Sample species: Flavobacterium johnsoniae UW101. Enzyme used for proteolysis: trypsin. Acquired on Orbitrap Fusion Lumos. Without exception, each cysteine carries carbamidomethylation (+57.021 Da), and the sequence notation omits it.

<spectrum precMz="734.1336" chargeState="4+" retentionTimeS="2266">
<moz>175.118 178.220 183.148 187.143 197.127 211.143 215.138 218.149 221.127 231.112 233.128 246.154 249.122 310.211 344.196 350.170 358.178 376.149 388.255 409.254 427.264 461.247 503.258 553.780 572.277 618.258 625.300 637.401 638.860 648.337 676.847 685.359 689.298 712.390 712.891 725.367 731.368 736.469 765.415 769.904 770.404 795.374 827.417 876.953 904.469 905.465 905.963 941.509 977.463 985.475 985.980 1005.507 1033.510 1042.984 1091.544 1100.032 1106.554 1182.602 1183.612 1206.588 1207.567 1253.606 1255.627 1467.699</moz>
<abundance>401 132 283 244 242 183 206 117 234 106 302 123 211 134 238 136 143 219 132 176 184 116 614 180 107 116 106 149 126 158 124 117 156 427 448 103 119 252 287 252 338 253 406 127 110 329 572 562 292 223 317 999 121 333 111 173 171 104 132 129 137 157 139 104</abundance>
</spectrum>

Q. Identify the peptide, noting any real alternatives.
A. {"ANKLPLVIDCGVDDFLIEPNRELHR": "99%"}

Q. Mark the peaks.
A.
y1 175.118
int. PLV 310.211
b4-H2O 409.254
b4 427.264
b6 637.401
y10^2+ 638.860
y11^2+ 712.390
y11^2+ 13C 712.891
b7 736.469
y12^2+ 769.904
y12^2+ 13C 770.404
y13^2+ 827.417
y14^2+ 876.953
y7-NH3 904.469
y15^2+ 905.465
y15^2+ 13C 905.963
y16^2+ 985.475
y16^2+ 13C 985.980
y8-NH3 1033.510
y17^2+ 1042.984

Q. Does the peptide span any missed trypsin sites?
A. 2 left uncut: after K3 and R21.